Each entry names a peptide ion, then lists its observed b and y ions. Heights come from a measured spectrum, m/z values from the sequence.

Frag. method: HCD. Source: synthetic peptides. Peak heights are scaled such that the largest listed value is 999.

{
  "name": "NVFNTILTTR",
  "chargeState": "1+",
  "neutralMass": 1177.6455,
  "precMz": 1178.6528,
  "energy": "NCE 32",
  "mzs": [175.119, 214.119, 276.167, 361.187, 475.230, 490.298, 576.278, 689.362],
  "intensities": [999, 549, 300, 330, 480, 310, 989, 450],
  "ion": ["y(1)", "b(2)", "y(2)", "b(3)", "b(4)", "y(4)", "b(5)", "b(6)"]
}

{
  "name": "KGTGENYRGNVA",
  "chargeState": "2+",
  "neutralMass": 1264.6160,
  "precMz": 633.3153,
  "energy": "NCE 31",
  "mzs": [186.124, 189.123, 287.171, 344.193, 453.725, 473.235, 482.236, 516.289, 539.257, 540.757, 569.268, 587.278, 588.791, 679.352, 750.342, 793.395, 906.443, 922.438, 963.464, 979.459, 1077.507, 1080.507, 1137.528],
  "intensities": [250, 70, 80, 20, 90, 90, 50, 60, 340, 20, 30, 30, 549, 100, 20, 240, 20, 90, 10, 300, 40, 350, 999],
  "ion": ["b(2)", "y(2)", "b(3)", "b(4)", "b(8)++", "b(5)", "b(9)++", "y(5)", "b(10)++", "y(10)++", "y(11)++", "b(6)", "b(11)++", "y(6)", "b(7)", "y(7)", "b(8)", "y(8)", "b(9)", "y(9)", "b(10)", "y(10)", "y(11)"]
}

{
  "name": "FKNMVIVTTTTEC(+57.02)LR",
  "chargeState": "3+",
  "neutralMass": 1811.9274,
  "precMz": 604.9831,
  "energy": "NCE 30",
  "mzs": [175.119, 276.171, 288.203, 310.665, 339.666, 367.207, 416.741, 440.713, 448.234, 467.265, 491.237, 521.254, 577.276, 597.313, 620.323, 678.324, 733.407, 779.372, 832.475, 880.419, 933.523, 981.467, 1034.570, 1080.535, 1193.620],
  "intensities": [120, 190, 50, 60, 50, 70, 20, 20, 240, 70, 20, 110, 519, 20, 490, 999, 649, 949, 240, 729, 60, 729, 30, 140, 20],
  "ion": ["y(1)", "b(2)", "y(2)", "b(5)++", "y(5)++", "b(6)++", "b(7)++", "y(7)++", "y(3)", "b(8)++", "y(8)++", "b(4)", "y(4)", "y(10)++", "b(5)", "y(5)", "b(6)", "y(6)", "b(7)", "y(7)", "b(8)", "y(8)", "b(9)", "y(9)", "y(10)"]
}

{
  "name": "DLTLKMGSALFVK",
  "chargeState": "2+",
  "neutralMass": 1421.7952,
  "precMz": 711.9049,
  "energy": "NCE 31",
  "mzs": [147.113, 229.118, 246.181, 330.166, 393.250, 443.250, 459.242, 490.784, 506.334, 515.784, 547.326, 571.345, 577.371, 589.318, 597.849, 654.391, 664.403, 702.385, 721.424, 759.407, 852.465, 917.476, 980.560, 1030.560, 1093.644, 1177.629, 1194.692, 1276.697],
  "intensities": [485, 485, 457, 885, 285, 114, 29, 257, 86, 29, 171, 57, 57, 86, 342, 200, 86, 200, 599, 57, 999, 200, 771, 257, 228, 143, 114, 57],
  "ion": ["y(1)", "b(2)", "y(2)", "b(3)", "y(3)", "b(4)", "b(9)++", "y(9)++", "y(4)", "b(10)++", "y(10)++", "b(5)", "y(5)", "b(11)++", "y(11)++", "y(12)++", "y(6)", "b(6)", "y(7)", "b(7)", "y(8)", "b(9)", "y(9)", "b(10)", "y(10)", "b(11)", "y(11)", "b(12)"]
}

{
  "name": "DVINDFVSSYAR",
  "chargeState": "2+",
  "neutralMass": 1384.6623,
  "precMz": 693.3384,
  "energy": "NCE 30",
  "mzs": [175.119, 215.103, 246.156, 328.187, 409.219, 442.230, 496.251, 557.257, 583.283, 586.291, 682.352, 829.420, 944.447, 1058.490, 1171.574],
  "intensities": [60, 639, 50, 140, 70, 40, 140, 70, 759, 20, 539, 470, 430, 999, 230],
  "ion": ["y(1)", "b(2)", "y(2)", "b(3)", "y(3)", "b(4)", "y(4)", "b(5)", "y(5)", "y(10)++", "y(6)", "y(7)", "y(8)", "y(9)", "y(10)"]
}

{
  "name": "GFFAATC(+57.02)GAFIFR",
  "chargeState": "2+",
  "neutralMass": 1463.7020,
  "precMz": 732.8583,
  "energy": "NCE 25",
  "mzs": [175.119, 205.097, 322.187, 352.166, 423.203, 435.271, 435.718, 486.242, 494.240, 521.761, 557.279, 582.340, 595.287, 630.813, 653.377, 710.398, 755.318, 812.340, 870.429, 883.377, 971.477, 1030.445, 1042.514, 1113.551, 1143.529, 1260.619],
  "intensities": [90, 130, 190, 549, 320, 130, 20, 50, 200, 20, 50, 200, 90, 220, 80, 380, 20, 10, 609, 50, 999, 20, 819, 549, 40, 100],
  "ion": ["y(1)", "b(2)", "y(2)", "b(3)", "b(4)", "y(3)", "y(7)++", "y(8)++", "b(5)", "y(9)++", "y(10)++", "y(4)", "b(6)", "y(11)++", "y(5)", "y(6)", "b(7)", "b(8)", "y(7)", "b(9)", "y(8)", "b(10)", "y(9)", "y(10)", "b(11)", "y(11)"]
}

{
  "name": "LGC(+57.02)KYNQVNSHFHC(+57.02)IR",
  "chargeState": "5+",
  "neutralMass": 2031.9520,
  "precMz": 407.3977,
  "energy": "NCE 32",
  "mzs": [171.113, 175.119, 224.620, 288.203, 293.150, 319.489, 331.143, 366.684, 435.214, 448.234, 478.730, 535.751, 568.279, 585.293, 649.315, 706.336, 732.361, 787.868, 869.420, 956.452, 1070.495],
  "intensities": [60, 250, 30, 120, 100, 10, 10, 130, 390, 430, 250, 549, 90, 999, 20, 30, 709, 30, 120, 60, 50],
  "ion": ["b(2)", "y(1)", "y(3)++", "y(2)", "y(4)++", "y(7)+++", "b(3)", "y(5)++", "y(6)++", "y(3)", "y(7)++", "y(8)++", "y(13)+++", "y(4)", "y(10)++", "y(11)++", "y(5)", "y(12)++", "y(6)", "y(7)", "y(8)"]
}

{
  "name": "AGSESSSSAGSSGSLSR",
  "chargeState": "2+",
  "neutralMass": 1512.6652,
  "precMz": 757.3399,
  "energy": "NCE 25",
  "mzs": [129.066, 175.119, 216.098, 262.151, 345.140, 375.235, 432.173, 462.267, 519.205, 519.289, 585.273, 606.237, 606.321, 649.795, 693.269, 693.353, 721.821, 750.374, 764.306, 821.327, 821.411, 908.359, 908.443, 995.475, 1082.507, 1139.445, 1169.539, 1252.529, 1298.582, 1339.561],
  "intensities": [10, 60, 70, 140, 170, 60, 110, 60, 80, 160, 50, 80, 230, 70, 40, 170, 70, 999, 140, 50, 509, 40, 539, 490, 410, 20, 420, 20, 30, 20],
  "ion": ["b(2)", "y(1)", "b(3)", "y(2)", "b(4)", "y(3)", "b(5)", "y(4)", "b(6)", "y(5)", "y(13)++", "b(7)", "y(6)", "y(14)++", "b(8)", "y(7)", "y(16)++", "y(8)", "b(9)", "b(10)", "y(9)", "b(11)", "y(10)", "y(11)", "y(12)", "b(14)", "y(13)", "b(15)", "y(14)", "b(16)"]
}

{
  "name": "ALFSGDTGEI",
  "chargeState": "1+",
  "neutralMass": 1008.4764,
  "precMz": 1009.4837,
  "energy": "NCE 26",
  "mzs": [185.128, 332.197, 419.229, 591.277, 678.294, 692.325, 749.346, 825.362, 878.389],
  "intensities": [100, 210, 200, 589, 529, 679, 320, 669, 999],
  "ion": ["b(2)", "b(3)", "b(4)", "b(6)", "y(7)", "b(7)", "b(8)", "y(8)", "b(9)"]
}